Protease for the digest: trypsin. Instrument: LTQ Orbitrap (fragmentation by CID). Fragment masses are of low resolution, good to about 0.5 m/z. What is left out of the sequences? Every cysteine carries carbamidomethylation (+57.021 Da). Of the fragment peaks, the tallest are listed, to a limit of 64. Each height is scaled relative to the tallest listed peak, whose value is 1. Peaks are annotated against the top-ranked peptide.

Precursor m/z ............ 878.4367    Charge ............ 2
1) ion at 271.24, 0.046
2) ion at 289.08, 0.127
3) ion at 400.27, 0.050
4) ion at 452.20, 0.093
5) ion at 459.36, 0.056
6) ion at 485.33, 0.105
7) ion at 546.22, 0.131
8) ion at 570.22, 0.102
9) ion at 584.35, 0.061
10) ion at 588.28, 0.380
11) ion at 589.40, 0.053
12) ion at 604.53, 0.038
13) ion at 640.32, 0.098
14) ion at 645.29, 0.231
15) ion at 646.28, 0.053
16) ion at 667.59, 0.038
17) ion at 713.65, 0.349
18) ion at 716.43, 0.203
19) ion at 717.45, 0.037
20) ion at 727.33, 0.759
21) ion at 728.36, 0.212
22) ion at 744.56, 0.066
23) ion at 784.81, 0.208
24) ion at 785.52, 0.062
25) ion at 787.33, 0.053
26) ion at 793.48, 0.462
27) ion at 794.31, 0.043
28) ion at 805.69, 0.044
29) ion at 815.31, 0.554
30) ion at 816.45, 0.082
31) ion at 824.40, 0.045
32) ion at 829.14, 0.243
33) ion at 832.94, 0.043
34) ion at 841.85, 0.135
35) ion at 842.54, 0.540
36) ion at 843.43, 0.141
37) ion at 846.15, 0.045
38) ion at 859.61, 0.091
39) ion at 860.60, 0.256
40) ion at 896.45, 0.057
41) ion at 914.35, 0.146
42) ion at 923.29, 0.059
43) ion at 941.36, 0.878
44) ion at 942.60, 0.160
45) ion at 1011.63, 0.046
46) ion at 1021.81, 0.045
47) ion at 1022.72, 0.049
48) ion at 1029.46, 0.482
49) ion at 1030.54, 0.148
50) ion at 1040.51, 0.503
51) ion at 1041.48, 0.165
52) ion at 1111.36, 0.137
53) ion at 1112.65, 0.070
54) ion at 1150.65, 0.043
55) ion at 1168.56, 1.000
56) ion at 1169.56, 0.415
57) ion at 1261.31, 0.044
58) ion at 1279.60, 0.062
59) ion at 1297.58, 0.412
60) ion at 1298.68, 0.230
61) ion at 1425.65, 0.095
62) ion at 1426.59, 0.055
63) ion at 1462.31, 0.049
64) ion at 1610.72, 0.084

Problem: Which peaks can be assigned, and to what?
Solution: 1168.56: y12 | 941.36: y9 | 727.33: y7 | 815.31: b8 | 842.54: y8 | 1040.51: y10 | 1029.46: b10 | 793.48: y15(2+) | 1169.56: y12 13C | 1297.58: y13 | 588.28: b5 | 713.65: y14(2+) | 829.14: y16(2+) | 645.29: b6 | 1298.68: y13 13C | 728.36: y7 13C | 716.43: b7 | 1041.48: y10 13C | 1030.54: b10 13C | 914.35: b9 | 843.43: y8 13C | 1111.36: y11 | 570.22: b5-H2O | 640.32: y6 | 1425.65: y14 | 452.20: y4 | 816.45: b8 13C | 1279.60: y13-H2O | 923.29: y9-H2O | 896.45: b9-H2O | 459.36: b4 | 1426.59: y14 13C | 787.33: a8 | 589.40: b5 13C | 646.28: b6 13C | 824.40: y8-H2O | 1150.65: y12-H2O | 717.45: b7 13C

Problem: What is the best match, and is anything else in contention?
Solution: {"VACKEGAVVDSSTSAFK": 0.99}

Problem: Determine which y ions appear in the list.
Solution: y4, y6, y7, y8, y9, y10, y11, y12, y13, y14, y15 and y16.

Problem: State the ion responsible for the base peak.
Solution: The peak at m/z 1168.56 is assigned to y12, which represents the last 12 residues (GAVVDSSTSAFK), charge 1+.

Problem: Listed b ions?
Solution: b4, b5, b6, b7, b8, b9 and b10.